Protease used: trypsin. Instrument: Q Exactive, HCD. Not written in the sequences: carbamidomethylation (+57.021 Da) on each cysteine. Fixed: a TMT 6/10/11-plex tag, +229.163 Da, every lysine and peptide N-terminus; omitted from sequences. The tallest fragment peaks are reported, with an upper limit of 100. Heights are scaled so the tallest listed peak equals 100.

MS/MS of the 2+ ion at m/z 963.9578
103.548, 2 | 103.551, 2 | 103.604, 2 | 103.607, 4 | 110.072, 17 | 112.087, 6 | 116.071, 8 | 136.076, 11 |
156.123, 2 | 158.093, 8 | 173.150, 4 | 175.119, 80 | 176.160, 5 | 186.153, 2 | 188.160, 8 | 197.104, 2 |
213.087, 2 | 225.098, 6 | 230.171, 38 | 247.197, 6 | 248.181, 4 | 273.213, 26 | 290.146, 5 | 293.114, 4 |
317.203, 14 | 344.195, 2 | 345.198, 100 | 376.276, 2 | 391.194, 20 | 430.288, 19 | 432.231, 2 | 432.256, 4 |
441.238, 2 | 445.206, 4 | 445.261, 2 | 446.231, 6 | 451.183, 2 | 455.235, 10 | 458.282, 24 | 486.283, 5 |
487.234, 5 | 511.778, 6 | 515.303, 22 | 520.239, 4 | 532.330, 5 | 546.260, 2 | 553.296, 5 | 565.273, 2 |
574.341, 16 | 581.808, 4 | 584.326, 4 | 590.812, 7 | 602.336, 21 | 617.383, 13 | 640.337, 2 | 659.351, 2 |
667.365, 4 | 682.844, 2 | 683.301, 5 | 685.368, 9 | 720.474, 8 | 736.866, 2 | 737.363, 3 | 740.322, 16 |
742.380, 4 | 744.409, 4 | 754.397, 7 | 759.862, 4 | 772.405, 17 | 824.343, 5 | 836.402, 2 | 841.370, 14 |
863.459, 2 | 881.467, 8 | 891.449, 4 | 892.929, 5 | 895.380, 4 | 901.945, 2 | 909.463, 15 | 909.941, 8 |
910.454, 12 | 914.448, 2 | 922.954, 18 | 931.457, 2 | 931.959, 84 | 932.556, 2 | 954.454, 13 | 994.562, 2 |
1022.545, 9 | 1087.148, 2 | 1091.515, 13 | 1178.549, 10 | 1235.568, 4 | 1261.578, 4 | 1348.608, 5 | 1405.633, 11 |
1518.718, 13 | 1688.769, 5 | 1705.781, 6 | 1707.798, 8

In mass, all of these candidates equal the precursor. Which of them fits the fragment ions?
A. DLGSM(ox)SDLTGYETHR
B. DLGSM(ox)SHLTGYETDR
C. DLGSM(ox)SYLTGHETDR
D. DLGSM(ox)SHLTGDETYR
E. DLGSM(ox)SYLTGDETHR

Answer: B

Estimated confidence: 99%
Ions assigned: immonium H at 110.07, immonium R-NH3 at 112.09, immonium Y at 136.08, y(1)-NH3 at 158.09, y(1) at 175.12, internal-SH-CO at 197.10, internal-SH at 225.10, intact tag at 230.17, y(2) at 290.15, internal-YE at 293.11, a(1) at 317.20, b(1) at 345.20, y(3) at 391.19, a(2) at 430.29, internal-TGYE at 451.18, b(2) at 458.28, b(7)^2 at 487.23, b(3) at 515.30, y(4) at 520.24, y(9)^2 at 546.26, a(4) at 574.34, b(4)-H2O at 584.33, b(4) at 602.34, y(5) at 683.30, b(5)-CH4SO at 685.37, y(6) at 740.32, b(12)-H2O^2 at 759.86, b(6)-CH4SO at 772.41, y(7)-NH3 at 824.34, b(6) at 836.40, y(7) at 841.37, b(7)-CH4SO at 909.46, precursor-CH4SO^2 at 931.96, y(8) at 954.45, b(8)-CH4SO at 1022.55, y(9) at 1091.52, y(10) at 1178.55, y(11)-CH4SO at 1261.58, y(12)-CH4SO at 1348.61, y(13)-CH4SO at 1405.63, b(12)-H2O at 1518.72